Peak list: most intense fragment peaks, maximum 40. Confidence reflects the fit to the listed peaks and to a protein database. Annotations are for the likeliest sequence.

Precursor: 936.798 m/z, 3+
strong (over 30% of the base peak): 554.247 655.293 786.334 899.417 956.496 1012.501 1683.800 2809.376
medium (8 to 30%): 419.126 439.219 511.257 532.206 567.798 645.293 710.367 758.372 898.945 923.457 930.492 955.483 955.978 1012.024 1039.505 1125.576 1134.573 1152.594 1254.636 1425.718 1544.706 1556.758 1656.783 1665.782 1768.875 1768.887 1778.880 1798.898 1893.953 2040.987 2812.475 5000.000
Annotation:
| m/z | ion |
|---|---|
| 419.13 | C(+57.02)EE internal |
| 439.22 | y3 |
| 511.26 | b9-H2O^2 |
| 532.21 | LC(+57.02)EE internal |
| 554.25 | y4 |
| 567.80 | b10-H2O^2 |
| 645.29 | b6-NH3 |
| 655.29 | y5 |
| 786.33 | y6 |
| 898.95 | b15^2 |
| 899.42 | y7 |
| 955.48 | b16^2 |
| 955.98 | b16^2 13C |
| 1012.02 | b17^2 |
| 1012.50 | y8 |
| 1039.51 | b9 |
| 1125.58 | y9 |
| 1134.57 | b10-H2O |
| 1152.59 | b10 |
| 1254.64 | y10 |
| 1425.72 | b12 |
| 1656.78 | y13 |
| 1665.78 | b14-H2O |
| 1683.80 | b14 |
| 1778.88 | b15-H2O |
Sequences that fit:
* DSFKPSYLTLLC(+57.02)EELLLMTDYEK | 50%
* DSFKPSYLTLIC(+57.02)EELLLMTDYEK | 50%
Mass alone cannot separate the I and L versions.
Neutral mass: 2807.372 Da

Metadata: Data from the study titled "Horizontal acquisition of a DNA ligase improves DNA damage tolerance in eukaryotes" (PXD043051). Organism: Adineta vaga. Recorded for this sample: material: whole animal soluble protein extract. Proteolysis was carried out with trypsin. MS/MS acquired on timsTOF Pro.